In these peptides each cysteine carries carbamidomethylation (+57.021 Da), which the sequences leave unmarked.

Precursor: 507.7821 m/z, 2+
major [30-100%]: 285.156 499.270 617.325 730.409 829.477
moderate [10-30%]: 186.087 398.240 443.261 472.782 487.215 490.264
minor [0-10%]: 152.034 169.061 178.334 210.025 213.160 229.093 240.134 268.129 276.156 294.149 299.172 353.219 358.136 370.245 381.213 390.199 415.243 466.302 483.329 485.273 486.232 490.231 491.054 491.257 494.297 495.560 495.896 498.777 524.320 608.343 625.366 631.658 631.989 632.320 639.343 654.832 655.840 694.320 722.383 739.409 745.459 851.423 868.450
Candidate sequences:
1. GQVLINNEK (99%)
Mods: none | Formula: C43H75N13O15 | Mass error: -0.9 ppm | Intensity explained: 82% | Cleavages seen: 6 of 8 | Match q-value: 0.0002 | Precursor neutral mass: 1013.550 Da
Peak assignments: 169.06 = b2-NH3, 186.09 = b2, 213.16 = VL internal, 229.09 = NN internal, 268.13 = b3-NH3, 276.16 = y2, 285.16 = b3, 358.14 = NNE internal, 370.25 = a4, 381.21 = b4-NH3, 390.20 = y3, 398.24 = b4, 415.24 = y7²⁺, 486.23 = y4-H2O, 487.22 = y4-NH3, 494.30 = b5-NH3, 498.78 = precursor-H2O²⁺, 499.27 = precursor-NH3²⁺, 608.34 = b6-NH3, 617.33 = y5, 625.37 = b6, 722.38 = b7-NH3, 730.41 = y6, 739.41 = b7, 829.48 = y7, 851.42 = b8-NH3, 868.45 = b8

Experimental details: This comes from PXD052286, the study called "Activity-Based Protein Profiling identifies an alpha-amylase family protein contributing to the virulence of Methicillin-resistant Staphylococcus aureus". The sample was prepared from Staphylococcus aureus. Sample details: strain: USA300 JE2; material: cells; medium: tryptic soy agar with 100 mM MgCl2; time: 24 h growth; extract: streptavidin enrichment of probe-labelled proteins. Protease for the digest: trypsin. MS/MS on LTQ Orbitrap, fragmentation by CID.